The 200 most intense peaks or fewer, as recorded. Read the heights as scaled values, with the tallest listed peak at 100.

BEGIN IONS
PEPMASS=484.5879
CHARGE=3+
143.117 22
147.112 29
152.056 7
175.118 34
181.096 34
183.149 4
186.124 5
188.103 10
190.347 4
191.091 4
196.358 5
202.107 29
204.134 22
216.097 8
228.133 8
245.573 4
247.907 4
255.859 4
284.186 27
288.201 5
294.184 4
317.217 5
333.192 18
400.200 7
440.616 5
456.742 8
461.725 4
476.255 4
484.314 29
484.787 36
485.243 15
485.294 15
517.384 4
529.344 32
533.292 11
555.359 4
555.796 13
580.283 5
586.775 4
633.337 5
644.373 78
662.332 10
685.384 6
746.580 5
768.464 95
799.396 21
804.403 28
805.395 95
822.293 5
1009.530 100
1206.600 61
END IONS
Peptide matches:
  GGLNTPLHESELGK (0.99)
Calculated mass: 1450.7416 Da
Matched intensity: 30%
From protein: Cell division cycle 5-like protein (cdc-5l, G5EFC4)
Species: Caenorhabditis elegans
Assigned peaks: 1009.530 y_9 | 1206.600 y_11-18 | 147.112 y_1 | 204.134 y_2 | 799.396 y_7 | 555.796 y_10^2+ | 533.292 y_5 | 662.332 y_6 | 228.133 b_3 | 456.742 y_8^2+ | 400.200 y_7^2+ | 186.124 y_2-18 | 317.217 y_3

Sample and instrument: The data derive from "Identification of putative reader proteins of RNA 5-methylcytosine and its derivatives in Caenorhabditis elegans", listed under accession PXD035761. The sample comes from Caenorhabditis elegans. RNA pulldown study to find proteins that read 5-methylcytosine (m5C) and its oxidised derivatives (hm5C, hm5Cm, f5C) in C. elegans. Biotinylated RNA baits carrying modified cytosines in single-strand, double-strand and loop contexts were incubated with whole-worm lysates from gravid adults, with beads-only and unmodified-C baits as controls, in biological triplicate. The peptides come from proteins digested with trypsin. The experiment used Q Exactive as its mass spectrometer. The peak lists were processed by MaxQuant, which moves fragments of known charge to their 1+ m/z.